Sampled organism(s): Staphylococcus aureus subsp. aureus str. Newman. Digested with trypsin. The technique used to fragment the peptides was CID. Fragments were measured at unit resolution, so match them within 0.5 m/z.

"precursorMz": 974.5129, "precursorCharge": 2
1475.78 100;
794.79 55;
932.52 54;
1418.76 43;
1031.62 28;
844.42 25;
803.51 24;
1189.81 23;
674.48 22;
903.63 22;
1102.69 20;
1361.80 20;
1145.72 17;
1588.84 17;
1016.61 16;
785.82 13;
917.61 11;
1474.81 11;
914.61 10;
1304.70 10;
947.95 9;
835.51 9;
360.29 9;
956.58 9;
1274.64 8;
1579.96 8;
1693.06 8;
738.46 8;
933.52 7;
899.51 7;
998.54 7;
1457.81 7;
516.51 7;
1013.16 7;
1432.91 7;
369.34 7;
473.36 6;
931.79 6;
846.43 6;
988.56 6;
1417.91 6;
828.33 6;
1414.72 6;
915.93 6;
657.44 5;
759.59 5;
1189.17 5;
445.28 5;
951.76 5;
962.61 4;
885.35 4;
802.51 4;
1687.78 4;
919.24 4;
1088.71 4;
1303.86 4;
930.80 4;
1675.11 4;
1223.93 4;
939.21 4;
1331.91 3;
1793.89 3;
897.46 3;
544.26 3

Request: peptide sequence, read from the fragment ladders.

Since the precursor at m/z 974.5129 has charge 2+, its neutral mass is 1947.011 Da.

From a start of water plus a proton (19.018), the y ions read from the C-terminal end:
y? 369.34: +350.32 = a gap of unknown composition
y? 674.48: +305.14 = a gap of unknown composition
y? 803.51: +129.03 = E
y? 932.52: +129.01 = E
y? 1031.62: +99.10 = V
y? 1102.69: +71.07 = A
y? 1189.81: +87.12 = S
y? 1304.70: +114.89 = D
y? 1361.80: +57.10 = G
y? 1418.76: +56.96 = G
y? 1475.78: +57.02 = G
y? 1588.84: +113.06 = L/I
Last y ion to MH+: 359.18 = a gap of unknown composition

b fragments, read from the N-terminus, starting with one proton (1.007):
b? 360.29: +359.28 = a gap of unknown composition
b? 473.36: +113.07 = L/I
b? 759.59: +286.23 = a gap of unknown composition
b? 846.43: +86.84 = S
b? 917.61: +71.18 = A
b? 1016.61: +99.00 = V
b? 1145.72: +129.11 = E
b? 1274.64: +128.92 = E
b? 1331.91: +57.27 = G
b? 1432.91: +101.00 = T
b? 1579.96: +147.05 = F
b? 1693.06: +113.10 = L/I
b? 1793.89: +100.83 = T
Delta mass, final b ion to full peptide (MH+ minus water): 136.12 = a gap of unknown composition

From these steps alone: [359.28 Da]LGGGDSAVEEGTFLT[136.12 Da]. Each L may be isoleucine.

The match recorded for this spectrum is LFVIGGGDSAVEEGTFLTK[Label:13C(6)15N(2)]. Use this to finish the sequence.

359.28: LFV, 359.221 by calculation
136.12: K[Label:13C(6)15N(2)], 136.109 by calculation
The peptide's calculated mass is 1947.008 Da.

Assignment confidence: 99%
Marked peaks:
ion	m/z
y3	369.34
y6	674.48
y7	803.51
y8	932.52
y9	1031.62
y10	1102.69
y11	1189.81
y12	1304.70
y13	1361.80
y14	1418.76
y15	1475.78
y15++	738.46
y16	1588.84
y16++	794.79
y17++	844.42
b3	360.29
b4	473.36
b8	759.59
b9	846.43
b10	917.61
b11	1016.61
b12	1145.72
b13	1274.64
b14	1331.91
b15	1432.91
b16	1579.96
b17	1693.06
b18	1793.89
y6-NH3	657.44
y8-H2O	914.61
y15-H2O	1457.81
y17-H2O++	835.51
b10-H2O	899.51
b11-H2O	998.54
b15-H2O	1414.72
a11	988.56
y8 isotope	933.52